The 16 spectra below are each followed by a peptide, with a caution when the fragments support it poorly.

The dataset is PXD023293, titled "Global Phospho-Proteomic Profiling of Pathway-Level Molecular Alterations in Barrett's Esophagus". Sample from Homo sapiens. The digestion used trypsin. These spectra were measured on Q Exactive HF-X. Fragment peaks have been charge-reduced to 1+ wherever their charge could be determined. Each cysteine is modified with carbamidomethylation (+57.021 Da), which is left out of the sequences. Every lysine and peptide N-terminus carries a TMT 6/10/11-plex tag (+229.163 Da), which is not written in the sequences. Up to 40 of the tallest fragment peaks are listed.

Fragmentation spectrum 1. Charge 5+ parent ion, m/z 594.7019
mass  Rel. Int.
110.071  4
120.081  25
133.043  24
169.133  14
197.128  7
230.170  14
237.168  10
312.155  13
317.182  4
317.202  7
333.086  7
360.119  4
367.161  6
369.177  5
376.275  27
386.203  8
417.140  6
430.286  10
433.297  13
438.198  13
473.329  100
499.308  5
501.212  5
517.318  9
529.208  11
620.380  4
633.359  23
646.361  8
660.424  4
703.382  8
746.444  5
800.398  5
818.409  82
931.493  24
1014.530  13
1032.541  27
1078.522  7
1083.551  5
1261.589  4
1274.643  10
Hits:
1. SLSEGDITCSVGFIPVDGCICPK: very high
Fragment ions: 473.329 (y2); 818.409 (b6); 1032.541 (b8); 376.275 (y1); 120.081 (Imm-F); 133.043 (Imm-C(cam)); 931.493 (b7); 633.359 (y3); 230.170 (tag ion); 169.133 (int PV-28); 1014.530 (b8-18); 312.155 (int PVD); 529.208 (int PVDGC); 1274.643 (y9); 430.286 (b2); 237.168 (y2^2); 517.318 (b3); 646.361 (b4); 703.382 (b5); 197.128 (int PV); 317.202 (b1); 333.086 (int DGC); 1078.522 (y7); 800.398 (b6-18); 369.177 (int PVDG); 499.308 (b3-18); 746.444 (y4); 317.182 (y3^2); 1261.589 (b10-18)

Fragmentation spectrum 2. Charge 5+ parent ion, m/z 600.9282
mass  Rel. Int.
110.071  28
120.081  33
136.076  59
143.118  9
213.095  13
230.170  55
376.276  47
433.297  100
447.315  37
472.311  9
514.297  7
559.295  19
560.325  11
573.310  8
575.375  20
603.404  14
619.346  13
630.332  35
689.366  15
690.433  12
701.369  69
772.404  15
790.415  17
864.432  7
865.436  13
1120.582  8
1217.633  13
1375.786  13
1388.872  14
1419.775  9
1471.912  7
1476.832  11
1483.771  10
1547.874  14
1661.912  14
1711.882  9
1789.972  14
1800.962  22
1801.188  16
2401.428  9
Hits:
1. TTQETIDKTANQASDTFSGIGK: very high
Fragment ions: 433.297 (y2); 230.170 (tag ion); 376.276 (y1); 120.081 (Imm-F); 790.415 (b5); 772.404 (b5-18); 689.366 (b4); 1789.972 (b12); 1547.874 (b10); 603.404 (y4); 1661.912 (b11); 1375.786 (b8); 690.433 (y5); 1476.832 (b9); 560.325 (b3)

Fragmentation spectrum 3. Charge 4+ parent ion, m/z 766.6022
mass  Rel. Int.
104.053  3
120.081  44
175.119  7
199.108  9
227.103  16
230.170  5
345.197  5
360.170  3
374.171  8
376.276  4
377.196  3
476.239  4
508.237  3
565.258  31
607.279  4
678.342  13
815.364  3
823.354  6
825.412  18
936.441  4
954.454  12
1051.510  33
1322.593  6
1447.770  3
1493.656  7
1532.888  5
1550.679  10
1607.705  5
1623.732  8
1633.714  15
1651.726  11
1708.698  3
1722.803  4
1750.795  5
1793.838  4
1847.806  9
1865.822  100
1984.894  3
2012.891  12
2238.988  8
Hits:
1. DMMSEIDRDGNGTVDFPEFLGMMAR: very high
Fragment ions: 1865.822 (b15); 120.081 (Imm-F); 1051.510 (y9); 565.258 (y5); 825.412 (y7); 227.103 (int PE); 1633.714 (b13-18); 678.342 (y6); 2012.891 (b16); 954.454 (y8); 1651.726 (b13); 1550.679 (b12); 1847.806 (b15-18); 199.108 (int PE-28); 2238.988 (b18); 374.171 (int FPE); 1623.732 (a13); 175.119 (y1); 1493.656 (b11); 1322.593 (b9); 823.354 (b5); 345.197 (b1); 1750.795 (b14); 230.170 (tag ion); 476.239 (b2); 607.279 (b3); 936.441 (b6); 1722.803 (a14); 1984.894 (a16); 104.053 (Imm-M); 377.196 (y3); 360.170 (y3-17); 508.237 (y4)

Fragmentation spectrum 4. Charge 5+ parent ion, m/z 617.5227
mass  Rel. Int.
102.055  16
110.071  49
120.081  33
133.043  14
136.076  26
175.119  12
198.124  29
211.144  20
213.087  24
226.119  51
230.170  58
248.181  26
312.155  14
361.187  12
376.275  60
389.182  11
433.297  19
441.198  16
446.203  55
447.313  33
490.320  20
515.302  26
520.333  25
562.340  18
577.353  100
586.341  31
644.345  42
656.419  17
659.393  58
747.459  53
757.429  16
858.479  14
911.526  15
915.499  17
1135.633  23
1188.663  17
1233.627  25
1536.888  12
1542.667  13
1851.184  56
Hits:
1. LEGDLTGPSVGVEVPDVELECPDAK: high
Fragment ions: 376.275 (y1); 659.393 (y4); 230.170 (tag ion); 644.345 (b4); 447.313 (y2); 562.340 (y3); 915.499 (b7); 757.429 (b5); 102.055 (Imm-E); 441.198 (int EVPD); 858.479 (b6); 133.043 (Imm-C(cam)); 312.155 (int VPD)

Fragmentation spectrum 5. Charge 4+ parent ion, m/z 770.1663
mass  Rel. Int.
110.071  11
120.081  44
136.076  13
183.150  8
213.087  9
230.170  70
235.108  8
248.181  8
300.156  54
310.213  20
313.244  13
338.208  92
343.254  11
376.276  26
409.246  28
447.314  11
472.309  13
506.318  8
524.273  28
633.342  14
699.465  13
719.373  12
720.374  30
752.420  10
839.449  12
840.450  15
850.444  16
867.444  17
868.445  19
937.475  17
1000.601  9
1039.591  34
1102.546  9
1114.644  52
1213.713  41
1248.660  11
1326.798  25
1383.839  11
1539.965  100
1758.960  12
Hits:
1. RSDSVILNVLYGPDAPTISPLNTSYR: high
Fragment ions: 230.170 (tag ion); 1114.644 (b8); 1213.713 (b9); 1326.798 (b10); 937.475 (y8); 850.444 (y7); 136.076 (Imm-Y); 1758.960 (b14); 1248.660 (y11); 1000.601 (b7)

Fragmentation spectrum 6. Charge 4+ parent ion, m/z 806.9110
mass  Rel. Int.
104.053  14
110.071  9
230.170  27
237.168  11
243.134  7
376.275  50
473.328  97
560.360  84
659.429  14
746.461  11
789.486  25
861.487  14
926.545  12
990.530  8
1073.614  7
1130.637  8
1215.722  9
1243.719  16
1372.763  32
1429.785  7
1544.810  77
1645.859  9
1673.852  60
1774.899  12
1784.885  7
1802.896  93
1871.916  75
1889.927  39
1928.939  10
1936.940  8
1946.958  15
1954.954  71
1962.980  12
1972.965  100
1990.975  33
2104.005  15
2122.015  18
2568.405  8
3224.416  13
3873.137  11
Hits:
1. SKDHFGLEGDEESTMLEDSVSPK: very high
Fragment ions: 1972.965 (b14-18); 473.328 (y2); 1802.896 (b12); 560.360 (y3); 1544.810 (b10); 1871.916 (b13-18); 1673.852 (b11); 376.275 (y1); 1889.927 (b13); 1990.975 (b14); 1372.763 (b8); 230.170 (tag ion); 789.486 (b3); 2122.015 (b15); 1243.719 (b7); 2104.005 (b15-18); 104.053 (Imm-M); 861.487 (y6); 659.429 (y4); 1774.899 (a12); 926.545 (b4); 1962.980 (a14); 237.168 (y2^2); 746.461 (y5); 1215.722 (a7); 110.071 (Imm-H); 1645.859 (a11); 990.530 (y7); 1130.637 (b6); 243.134 (int LE); 1429.785 (b9); 1073.614 (b5); 1784.885 (b12-18)

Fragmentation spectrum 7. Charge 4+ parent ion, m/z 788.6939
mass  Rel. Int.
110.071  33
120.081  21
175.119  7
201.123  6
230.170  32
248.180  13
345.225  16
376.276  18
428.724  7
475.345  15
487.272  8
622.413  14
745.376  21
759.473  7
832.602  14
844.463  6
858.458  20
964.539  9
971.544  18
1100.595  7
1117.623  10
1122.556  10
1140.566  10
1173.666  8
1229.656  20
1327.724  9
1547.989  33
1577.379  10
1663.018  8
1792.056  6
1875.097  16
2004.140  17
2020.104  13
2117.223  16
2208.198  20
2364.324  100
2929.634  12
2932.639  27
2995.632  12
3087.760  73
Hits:
1. MGPTELLIEM(ox)EDWKGDKVK: very high
Fragment ions: 1547.989 (y7); 230.170 (tag ion); 745.376 (b5); 858.458 (b6); 376.276 (y1); 971.544 (b7); 2004.140 (y11-64); 2117.223 (y12-64); 1875.097 (y10-64); 475.345 (y2); 832.602 (y3); 1663.018 (y8); 1792.056 (y9)

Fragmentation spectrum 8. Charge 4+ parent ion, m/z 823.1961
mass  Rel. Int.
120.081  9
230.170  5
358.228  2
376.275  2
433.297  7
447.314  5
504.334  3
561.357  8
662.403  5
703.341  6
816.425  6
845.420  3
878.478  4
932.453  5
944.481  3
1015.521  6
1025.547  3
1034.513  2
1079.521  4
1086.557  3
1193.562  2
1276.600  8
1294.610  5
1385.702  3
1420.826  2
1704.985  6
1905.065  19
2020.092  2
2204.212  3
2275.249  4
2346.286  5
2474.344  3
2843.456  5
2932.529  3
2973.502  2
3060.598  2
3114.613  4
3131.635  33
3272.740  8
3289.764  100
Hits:
1. QCANLQAAIADAEQRGEMALKDAK: very high
Fragment ions: 3289.764 (parent); 1905.065 (y13); 703.341 (b4); 1704.985 (y11); 816.425 (b5); 1015.521 (b7); 2843.456 (b22); 2346.286 (y18); 447.314 (y2); 230.170 (tag ion); 2275.249 (y17); 2204.212 (y16); 944.481 (b6); 1385.702 (b11); 2932.529 (y23); 2474.344 (y19); 1086.557 (b8); 376.275 (y1); 2020.092 (y14); 1420.826 (y9); 358.228 (b1)

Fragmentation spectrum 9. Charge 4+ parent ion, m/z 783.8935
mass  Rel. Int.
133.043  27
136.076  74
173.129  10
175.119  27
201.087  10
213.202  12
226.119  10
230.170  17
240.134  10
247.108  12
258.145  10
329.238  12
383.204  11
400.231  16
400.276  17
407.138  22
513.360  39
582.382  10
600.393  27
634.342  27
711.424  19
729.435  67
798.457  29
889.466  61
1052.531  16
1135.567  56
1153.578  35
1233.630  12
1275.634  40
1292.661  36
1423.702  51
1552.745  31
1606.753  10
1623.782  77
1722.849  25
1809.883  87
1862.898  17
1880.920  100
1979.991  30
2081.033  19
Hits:
1. VALSECYTVASVAEMPQNYRPHPQR: very high
Fragment ions: 1880.920 (y16); 1809.883 (y15); 1623.782 (y13); 136.076 (Imm-Y); 729.435 (b5); 889.466 (b6); 1135.567 (b8-18); 1423.702 (y11); 1275.634 (y10-17); 513.360 (b3); 1292.661 (y10); 1153.578 (b8); 1552.745 (y12); 1979.991 (y17); 600.393 (b4); 133.043 (Imm-C(cam)); 634.342 (y5); 175.119 (y1); 1722.849 (y14); 711.424 (b5-18); 2081.033 (y18); 1862.898 (y16-18); 230.170 (tag ion); 400.276 (b2); 400.231 (y3); 1052.531 (b7); 329.238 (b1); 383.204 (y3-17); 201.087 (int AE); 258.145 (int VAS); 582.382 (b4-18); 226.119 (int PQ); 240.134 (int VAS-18); 1606.753 (y13-17)

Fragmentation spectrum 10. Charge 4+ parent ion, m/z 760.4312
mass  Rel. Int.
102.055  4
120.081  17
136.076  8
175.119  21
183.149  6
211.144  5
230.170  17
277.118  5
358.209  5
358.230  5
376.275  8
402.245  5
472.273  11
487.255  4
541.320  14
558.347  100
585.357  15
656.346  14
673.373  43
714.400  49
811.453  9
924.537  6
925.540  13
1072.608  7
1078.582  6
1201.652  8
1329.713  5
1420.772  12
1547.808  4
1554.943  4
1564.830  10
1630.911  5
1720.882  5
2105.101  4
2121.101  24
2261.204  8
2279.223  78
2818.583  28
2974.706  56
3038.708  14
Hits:
1. EAVEKEFEPLLNWM(ox)KDK: low
Fragment ions: 230.170 (tag ion); 120.081 (Imm-F); 3038.708 (parent); 1420.772 (b8); 376.275 (y1); 1630.911 (b10); 102.055 (Imm-E); 1554.943 (y9-64)

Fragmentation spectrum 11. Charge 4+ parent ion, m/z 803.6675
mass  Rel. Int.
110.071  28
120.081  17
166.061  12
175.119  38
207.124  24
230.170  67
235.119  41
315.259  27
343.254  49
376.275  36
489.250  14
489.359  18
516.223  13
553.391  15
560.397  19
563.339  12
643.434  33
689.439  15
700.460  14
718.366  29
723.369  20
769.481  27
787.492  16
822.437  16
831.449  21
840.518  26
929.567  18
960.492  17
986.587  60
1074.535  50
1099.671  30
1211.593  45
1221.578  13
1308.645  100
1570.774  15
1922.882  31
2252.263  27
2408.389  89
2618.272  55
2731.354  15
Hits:
1. GSDPSTHQRPPSEMADFLSDAIPGLK: low
Fragment ions: 230.170 (tag ion); 376.275 (y1); 643.434 (y4); 1922.882 (b16); 110.071 (Imm-H); 489.359 (y2); 120.081 (Imm-F); 489.250 (b3); 563.339 (y9-17^2)

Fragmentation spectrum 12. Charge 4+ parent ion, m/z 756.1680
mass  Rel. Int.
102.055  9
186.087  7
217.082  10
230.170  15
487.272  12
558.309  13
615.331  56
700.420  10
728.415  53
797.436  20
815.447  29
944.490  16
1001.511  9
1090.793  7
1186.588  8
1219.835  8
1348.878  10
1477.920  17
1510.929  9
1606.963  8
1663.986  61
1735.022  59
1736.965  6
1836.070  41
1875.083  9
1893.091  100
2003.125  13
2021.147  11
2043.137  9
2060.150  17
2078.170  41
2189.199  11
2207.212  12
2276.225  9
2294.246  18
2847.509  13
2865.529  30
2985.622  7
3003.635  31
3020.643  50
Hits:
1. QEAGISEGQGTAGEEEEKKK: very high
Fragment ions: 1893.091 (y11); 1663.986 (y8); 1735.022 (y9); 615.331 (b4); 728.415 (b5); 2078.170 (y13); 1836.070 (y10); 815.447 (b6); 797.436 (b6-18); 2294.246 (y15); 1477.920 (y6); 2060.150 (y13-18); 944.490 (b7); 230.170 (tag ion); 558.309 (b3); 2003.125 (y12-18); 2207.212 (y14); 487.272 (b2); 2021.147 (y12); 2189.199 (y14-18); 217.082 (int SE); 1348.878 (y5); 700.420 (a5); 2276.225 (y15-18); 1001.511 (b8); 1875.083 (y11-18); 102.055 (Imm-E); 1219.835 (y4); 1606.963 (y7); 1186.588 (b10); 186.087 (int GQ); 1090.793 (y3)

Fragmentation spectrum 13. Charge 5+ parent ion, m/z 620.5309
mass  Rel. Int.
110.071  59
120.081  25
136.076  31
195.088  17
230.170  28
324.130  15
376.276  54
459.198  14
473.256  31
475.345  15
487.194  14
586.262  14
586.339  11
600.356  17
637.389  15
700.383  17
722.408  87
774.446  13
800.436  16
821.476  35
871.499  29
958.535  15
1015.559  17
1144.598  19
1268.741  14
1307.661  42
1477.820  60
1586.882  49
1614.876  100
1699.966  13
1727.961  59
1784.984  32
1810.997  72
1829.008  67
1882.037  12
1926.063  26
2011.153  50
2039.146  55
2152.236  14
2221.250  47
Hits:
1. AEVAAEFLNDRVPNCNVVPHFNK: high
Fragment ions: 110.071 (Imm-H); 376.276 (y1); 871.499 (y5); 230.170 (tag ion); 120.081 (Imm-F); 600.356 (b4); 800.436 (b6); 637.389 (y3); 774.446 (y4)

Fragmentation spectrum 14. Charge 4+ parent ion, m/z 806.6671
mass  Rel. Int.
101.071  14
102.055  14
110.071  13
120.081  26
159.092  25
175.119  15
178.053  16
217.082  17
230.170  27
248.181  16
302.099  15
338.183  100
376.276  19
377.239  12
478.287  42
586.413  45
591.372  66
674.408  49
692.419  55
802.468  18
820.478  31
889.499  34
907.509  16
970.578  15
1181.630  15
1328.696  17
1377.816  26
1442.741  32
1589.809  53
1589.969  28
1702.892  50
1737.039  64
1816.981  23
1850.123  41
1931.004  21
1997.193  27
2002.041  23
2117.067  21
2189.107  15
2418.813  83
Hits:
1. FTLTQSEADADILFNFSHFKDYR: very high
Fragment ions: 338.183 (y2); 591.372 (b3); 692.419 (b4); 1589.809 (y10); 1702.892 (y11); 674.408 (b4-18); 478.287 (b2); 889.499 (b6-18); 1442.741 (y9); 820.478 (b5); 230.170 (tag ion); 120.081 (Imm-F); 2002.041 (y14); 1931.004 (y13); 2117.067 (y15); 802.468 (b5-18); 1328.696 (y8); 217.082 (int SE); 907.509 (b6); 175.119 (y1); 1181.630 (y7); 302.099 (int DAD); 101.071 (Imm-Q); 102.055 (Imm-E); 110.071 (Imm-H); 377.239 (b1)

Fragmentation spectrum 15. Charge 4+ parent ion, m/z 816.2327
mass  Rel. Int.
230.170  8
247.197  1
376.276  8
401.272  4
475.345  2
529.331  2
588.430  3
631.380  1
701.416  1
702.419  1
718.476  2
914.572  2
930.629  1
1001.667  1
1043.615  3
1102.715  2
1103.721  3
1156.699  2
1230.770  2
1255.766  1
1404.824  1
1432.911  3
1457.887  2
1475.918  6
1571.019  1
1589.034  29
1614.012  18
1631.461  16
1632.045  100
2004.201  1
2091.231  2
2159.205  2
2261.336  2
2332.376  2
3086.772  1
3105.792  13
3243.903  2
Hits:
1. AGASISTLAGLSLKEGEDQKEIK: high
Fragment ions: 1631.461 (parent^2); 376.276 (y1); 230.170 (tag ion); 401.272 (a3); 1103.721 (y5); 2261.336 (y14); 2332.376 (y15); 2091.231 (y12); 2159.205 (b18); 1404.824 (y8); 2004.201 (y11)

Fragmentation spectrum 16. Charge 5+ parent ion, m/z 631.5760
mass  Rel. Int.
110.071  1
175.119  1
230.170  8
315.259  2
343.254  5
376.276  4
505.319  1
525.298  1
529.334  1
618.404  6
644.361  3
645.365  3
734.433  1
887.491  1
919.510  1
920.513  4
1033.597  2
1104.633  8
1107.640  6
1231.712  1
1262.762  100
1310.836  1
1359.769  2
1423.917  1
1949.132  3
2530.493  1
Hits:
1. HGTVASRPPVQIEELIEKPGGIIVR: high
Fragment ions: 230.170 (tag ion); 1359.769 (b11); 2530.493 (y21); 1310.836 (y10); 175.119 (y1); 1231.712 (b10); 1423.917 (y11); 525.298 (b3); 110.071 (Imm-H)